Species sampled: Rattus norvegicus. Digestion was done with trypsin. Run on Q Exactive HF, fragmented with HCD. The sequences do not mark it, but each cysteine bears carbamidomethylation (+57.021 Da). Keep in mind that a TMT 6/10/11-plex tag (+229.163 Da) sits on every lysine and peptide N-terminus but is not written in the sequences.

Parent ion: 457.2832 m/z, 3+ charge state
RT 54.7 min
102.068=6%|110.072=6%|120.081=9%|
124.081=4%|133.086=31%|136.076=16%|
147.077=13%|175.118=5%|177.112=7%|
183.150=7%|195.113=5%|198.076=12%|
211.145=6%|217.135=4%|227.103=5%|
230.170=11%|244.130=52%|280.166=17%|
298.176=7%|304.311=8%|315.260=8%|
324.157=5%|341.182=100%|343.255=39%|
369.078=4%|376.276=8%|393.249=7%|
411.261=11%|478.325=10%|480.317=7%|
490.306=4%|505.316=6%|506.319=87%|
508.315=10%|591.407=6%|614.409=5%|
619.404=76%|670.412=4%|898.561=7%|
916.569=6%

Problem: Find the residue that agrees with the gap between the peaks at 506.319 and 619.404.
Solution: A gap of 113.085 fits leucine or isoleucine (L/I), residue mass 113.084.

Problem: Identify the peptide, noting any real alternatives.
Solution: {"IYLPLSLPPQ": "99%"}

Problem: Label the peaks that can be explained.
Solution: {"341.182": "y3", "506.319": "b2", "619.404": "b3", "244.130": "y2", "343.255": "b1", "280.166": "internal-PLS-H2O", "136.076": "imm Y", "147.077": "y1", "230.170": "cleaved tag", "411.261": "internal-LPLS", "478.325": "a2", "508.315": "internal-PLSLP", "315.260": "a1", "898.561": "b6-H2O", "183.150": "internal-LP-CO", "298.176": "internal-PLS", "916.569": "b6", "211.145": "internal-LP", "591.407": "a3", "324.157": "y3-NH3", "227.103": "y2-NH3", "195.113": "internal-PP"}

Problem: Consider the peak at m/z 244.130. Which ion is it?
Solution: m/z 244.130 corresponds to y2, i.e. the last 2 residues (PQ), charge 1+.

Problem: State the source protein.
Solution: ATP synthase complex subunit 8 (Mt-atp8, Q5UAJ5), residues 58 to 67.

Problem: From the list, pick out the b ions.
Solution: b1, b2, b3 and b6.

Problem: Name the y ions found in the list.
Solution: y1, y2 and y3.